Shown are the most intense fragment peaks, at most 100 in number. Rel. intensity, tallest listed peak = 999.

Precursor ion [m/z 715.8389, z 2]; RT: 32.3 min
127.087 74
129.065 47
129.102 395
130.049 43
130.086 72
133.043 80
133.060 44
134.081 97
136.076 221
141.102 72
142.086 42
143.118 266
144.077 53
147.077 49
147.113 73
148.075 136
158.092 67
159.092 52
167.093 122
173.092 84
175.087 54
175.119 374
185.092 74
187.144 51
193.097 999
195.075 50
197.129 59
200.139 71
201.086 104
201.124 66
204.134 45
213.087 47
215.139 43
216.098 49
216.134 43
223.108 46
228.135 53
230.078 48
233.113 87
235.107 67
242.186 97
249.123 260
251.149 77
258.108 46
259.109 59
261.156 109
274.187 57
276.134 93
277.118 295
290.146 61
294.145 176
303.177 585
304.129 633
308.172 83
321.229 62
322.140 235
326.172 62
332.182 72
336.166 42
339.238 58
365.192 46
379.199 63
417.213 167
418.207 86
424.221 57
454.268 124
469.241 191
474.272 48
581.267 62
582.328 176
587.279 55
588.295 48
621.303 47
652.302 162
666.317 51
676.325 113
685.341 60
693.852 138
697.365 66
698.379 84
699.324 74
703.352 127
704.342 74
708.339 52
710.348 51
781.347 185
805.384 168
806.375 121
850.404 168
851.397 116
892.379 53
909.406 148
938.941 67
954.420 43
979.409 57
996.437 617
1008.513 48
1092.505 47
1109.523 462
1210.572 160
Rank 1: [Carbamidomethyl]-YTISQEAYDQR
P(correct): 85%
Not ruled out: none of these, 15%
Molecular formula: C61H91N17O23 | Monoisotopic mass: 1429.6474 Da | Error: +11.1 ppm | Intensity explained: 49% | Bonds covered: 10 of 10 | Source protein: Tubulin-folding cofactor B (TBCB, Q99426) | Residues: 107-117 | Precursor neutral mass: 1429.663 Da | Order not fixed by the main ion series: none
Peaks accounted for: 136.076 Imm-Y, 158.092 y1-17, 173.092 internal EA-28, 175.119 y1, 187.144 internal TI-28, 193.097 a1, 197.129 internal TI-18, 201.086 internal EA, 201.124 internal IS, 215.139 internal TI, 216.098 internal SQ, 235.107 internal AY, 258.108 internal QE, 294.145 a2, 303.177 y2, 304.129 b2-18, 322.140 b2, 417.213 b3-18, 418.207 y3, 581.267 y4, 652.302 y5, 781.347 y6, 892.379 y7-17, 909.406 y7, 979.409 y8-17, 996.437 y8, 1092.505 y9-17, 1109.523 y9, 1210.572 y10

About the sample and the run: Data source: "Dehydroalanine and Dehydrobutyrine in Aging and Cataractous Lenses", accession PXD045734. The analysed material came from Homo sapiens. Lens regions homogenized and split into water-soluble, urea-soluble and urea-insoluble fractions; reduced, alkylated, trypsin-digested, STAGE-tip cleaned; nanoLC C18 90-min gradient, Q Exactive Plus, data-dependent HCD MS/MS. Conditions of this sample: material: lens fiber cells; extract: urea-insoluble fraction; lens region: inner nucleus. Digestion enzyme: trypsin. The fragmentation method was HCD.